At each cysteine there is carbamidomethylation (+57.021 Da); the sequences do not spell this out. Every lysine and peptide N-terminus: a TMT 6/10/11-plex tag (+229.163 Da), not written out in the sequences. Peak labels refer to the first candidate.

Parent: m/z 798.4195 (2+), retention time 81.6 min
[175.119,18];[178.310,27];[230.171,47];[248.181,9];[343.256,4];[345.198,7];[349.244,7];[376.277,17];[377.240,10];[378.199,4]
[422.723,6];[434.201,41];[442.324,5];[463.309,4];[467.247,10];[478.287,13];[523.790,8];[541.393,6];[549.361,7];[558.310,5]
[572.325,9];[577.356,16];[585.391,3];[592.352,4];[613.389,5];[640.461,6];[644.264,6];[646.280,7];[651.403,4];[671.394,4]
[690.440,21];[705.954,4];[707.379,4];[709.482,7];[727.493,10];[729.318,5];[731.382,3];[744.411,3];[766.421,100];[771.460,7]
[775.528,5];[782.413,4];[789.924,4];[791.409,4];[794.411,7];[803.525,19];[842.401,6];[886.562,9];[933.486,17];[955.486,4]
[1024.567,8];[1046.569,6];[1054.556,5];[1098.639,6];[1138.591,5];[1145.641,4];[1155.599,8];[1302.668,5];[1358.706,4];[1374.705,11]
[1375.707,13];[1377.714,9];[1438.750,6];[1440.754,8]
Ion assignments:
175.119 y1
434.201 y4
646.280 y6
377.240 b1
478.287 b2
577.356 b3
690.440 b4
803.525 b5
729.318 y7-CH4SO
842.401 y8-CH4SO
955.486 y9-CH4SO
1054.556 y10-CH4SO
1155.599 y11-CH4SO
886.562 b6-CH4SO
1098.639 b8-CH4SO
349.244 a1
549.361 a3
775.528 a5
766.421 precursor-CH4SO²⁺
230.171 whole tag
Assignment: FTVLLM(ox)PN(deam)GSDR (confidence 99%)
PTMs: oxidation on M6 and deamidation on N8; Chemical formula: C67[13C]4H115N16[15N]O22S; Cleavages seen: 8 of 11; From protein: ERBB-3 BINDING PROTEIN 1 (EBP1, Q96327); Residues: 318-329; Taxon: Arabidopsis thaliana; Precursor neutral mass: 1594.824 Da

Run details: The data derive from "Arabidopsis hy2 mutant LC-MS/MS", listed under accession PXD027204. Sample origin: Arabidopsis thaliana. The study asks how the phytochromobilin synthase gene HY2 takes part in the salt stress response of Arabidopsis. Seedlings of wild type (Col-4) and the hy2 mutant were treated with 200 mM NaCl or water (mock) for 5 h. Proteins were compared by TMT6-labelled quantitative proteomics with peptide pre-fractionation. Seedlings lysed in urea/SDS buffer, FASP digestion, TMT6 labelling, offline pre-fractionation on Ultimate 3000, nano-LC-MS/MS on Orbitrap Fusion Lumos with EASY-nLC; Proteome Discoverer 2.1 and Scaffold Q+. Experimental condition: strain: Col-4; material: seedlings; genotype: wild type; medium: half-strength Murashige and Skoog, 1% sucrose, agar; fraction: 5. Digestion of the proteins employed trypsin. Instrument used: Orbitrap Fusion Lumos. Fragmentation used: HCD.